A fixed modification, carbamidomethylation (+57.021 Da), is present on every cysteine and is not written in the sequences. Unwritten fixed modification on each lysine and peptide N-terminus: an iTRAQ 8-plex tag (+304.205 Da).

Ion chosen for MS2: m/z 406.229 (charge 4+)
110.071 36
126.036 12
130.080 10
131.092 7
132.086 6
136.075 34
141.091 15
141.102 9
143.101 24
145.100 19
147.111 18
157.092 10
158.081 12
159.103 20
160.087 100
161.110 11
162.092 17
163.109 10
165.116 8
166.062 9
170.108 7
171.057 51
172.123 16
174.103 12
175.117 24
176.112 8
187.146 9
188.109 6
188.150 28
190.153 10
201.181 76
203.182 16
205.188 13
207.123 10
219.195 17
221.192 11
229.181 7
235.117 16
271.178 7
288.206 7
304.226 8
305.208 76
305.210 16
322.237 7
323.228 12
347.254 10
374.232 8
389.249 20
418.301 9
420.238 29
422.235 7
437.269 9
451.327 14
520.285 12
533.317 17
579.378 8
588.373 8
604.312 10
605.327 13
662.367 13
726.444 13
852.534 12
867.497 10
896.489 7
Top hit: LDEPHFGAK - probable, 90%
PTMs: only the fixed ones; Matched intensity: 11%; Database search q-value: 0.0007; Protein: Protein phosphatase 1L (Ppm1l, Q8BHN0); Protein's organism: Mus musculus; Observed mass: 1620.887 Da
Fragment annotation:
immonium H	110.071
b2	533.317
y1	451.327
y4	726.444
b3	662.367
b1	418.301
y3	579.378
b5	896.489

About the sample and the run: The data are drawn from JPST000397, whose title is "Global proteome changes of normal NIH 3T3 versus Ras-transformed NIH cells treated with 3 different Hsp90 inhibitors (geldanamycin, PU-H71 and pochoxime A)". Sample origin: Mus musculus. The sample: material: cultured fibroblast cells; time: 24 h treatment; medium: DMEM with 10% fetal bovine serum; mixed in run: normal NIH-3T3 and Ras-transformed NIH-3T3 cells treated with vehicle (DMSO), geldanamycin, PU-H71 or pochoxime A. The enzyme used for digestion was trypsin. MS used: TripleTOF 5600.